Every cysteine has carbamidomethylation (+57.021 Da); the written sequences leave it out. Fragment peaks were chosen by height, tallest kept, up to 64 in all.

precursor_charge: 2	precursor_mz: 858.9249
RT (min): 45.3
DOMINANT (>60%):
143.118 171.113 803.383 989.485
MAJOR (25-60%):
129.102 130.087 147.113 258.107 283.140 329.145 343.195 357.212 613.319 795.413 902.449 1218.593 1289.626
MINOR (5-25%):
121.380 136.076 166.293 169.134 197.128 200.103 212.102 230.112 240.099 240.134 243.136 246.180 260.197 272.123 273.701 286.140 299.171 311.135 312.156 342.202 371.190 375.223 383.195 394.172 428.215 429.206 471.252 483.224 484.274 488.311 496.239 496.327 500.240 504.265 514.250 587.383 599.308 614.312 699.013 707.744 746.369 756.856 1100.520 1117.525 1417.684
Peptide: AVEGAATQSVGNQDEIK
Chance of being right: 99%
Mods: none; Precursor error: +1.5 ppm; Bonds covered: 12 of 16; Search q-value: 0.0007; Precursor neutral mass: 1715.835 Da; Order not fixed by the main ion series: A1-V2, G4-A5, N12-Q13, D14-E15
Peaks accounted for: y1 147.11, y2 260.20, y4 504.27, y6 746.37, y7 803.38, y8 902.45, y9 989.49, y10 1117.53, y11 1218.59, y12 1289.63, y14 1417.68, b2 171.11, b5 428.22, y1-H2O 129.10, y1-NH3 130.09, y5-H2O 614.31, y10-NH3 1100.52, a2 143.12, internal GAA 200.10, internal TQ-H2O 212.10, internal TQ 230.11, internal EGA-H2O 240.10, internal EI 243.14, internal EGA 258.11, internal VEG 286.14, internal EGAA 329.15

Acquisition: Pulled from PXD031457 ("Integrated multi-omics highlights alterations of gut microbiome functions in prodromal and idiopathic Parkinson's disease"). Enzyme: trypsin. What were the spectra measured on? Q Exactive HF.